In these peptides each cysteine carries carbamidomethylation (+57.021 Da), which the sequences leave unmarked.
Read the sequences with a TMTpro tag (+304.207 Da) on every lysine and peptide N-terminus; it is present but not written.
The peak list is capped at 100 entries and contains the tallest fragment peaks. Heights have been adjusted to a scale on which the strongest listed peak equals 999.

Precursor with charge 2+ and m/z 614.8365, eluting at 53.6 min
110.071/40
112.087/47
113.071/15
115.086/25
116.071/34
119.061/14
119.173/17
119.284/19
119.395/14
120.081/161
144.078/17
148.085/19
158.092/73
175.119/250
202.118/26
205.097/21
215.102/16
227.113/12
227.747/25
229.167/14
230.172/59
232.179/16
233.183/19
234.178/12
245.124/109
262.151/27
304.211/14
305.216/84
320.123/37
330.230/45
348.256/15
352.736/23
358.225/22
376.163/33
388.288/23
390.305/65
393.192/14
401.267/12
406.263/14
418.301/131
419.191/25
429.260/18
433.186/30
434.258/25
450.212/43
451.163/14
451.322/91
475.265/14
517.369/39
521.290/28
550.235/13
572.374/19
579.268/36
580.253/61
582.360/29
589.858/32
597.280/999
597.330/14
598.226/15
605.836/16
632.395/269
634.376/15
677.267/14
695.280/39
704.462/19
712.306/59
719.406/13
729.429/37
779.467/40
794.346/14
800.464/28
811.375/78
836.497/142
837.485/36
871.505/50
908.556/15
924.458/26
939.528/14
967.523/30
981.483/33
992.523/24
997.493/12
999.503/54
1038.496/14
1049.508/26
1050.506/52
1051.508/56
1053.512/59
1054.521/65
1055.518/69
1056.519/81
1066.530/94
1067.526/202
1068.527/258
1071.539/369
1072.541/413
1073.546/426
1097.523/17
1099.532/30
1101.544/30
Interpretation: IVDFGMSR
Assignment confidence: 99%
Monoisotopic mass: 1227.6606 Da
Bond coverage: 7 of 7
Source protein: Serine/threonine-protein kinase 17B (STK17B, O94768)
Observed mass: 1227.658 Da
Order not fixed by the main ion series: none
Peak identities: 597.280 (y5), 632.395 (b3), 175.119 (y1), 120.081 (imm F), 418.301 (b1), 245.124 (y2-NH3), 305.216 (intact tag), 811.375 (y7), 158.092 (y1-NH3), 390.305 (a1), 580.253 (y5-NH3), 712.306 (y6), 112.087 (imm R-NH3), 450.212 (y4), 779.467 (b4), 695.280 (y6-NH3), 517.369 (b2), 320.123 (int DFG), 579.268 (y5-H2O), 376.163 (y3-NH3), 433.186 (y4-NH3), 967.523 (b6), 262.151 (y2), 419.191 (int VDFG), 205.097 (int FG), 605.836 (p-H2O++), 215.102 (int VD), 939.528 (a6), 393.192 (y3), 794.346 (y7-NH3), 451.163 (int DFGM)

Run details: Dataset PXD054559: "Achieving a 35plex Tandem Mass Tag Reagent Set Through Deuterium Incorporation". Sample source (organism): Homo sapiens. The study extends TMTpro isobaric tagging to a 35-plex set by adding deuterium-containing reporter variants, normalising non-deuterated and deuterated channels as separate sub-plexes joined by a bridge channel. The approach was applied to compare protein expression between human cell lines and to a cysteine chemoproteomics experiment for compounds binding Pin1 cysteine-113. Sample conditions: material: cells. Digest: trypsin. These are HCD spectra.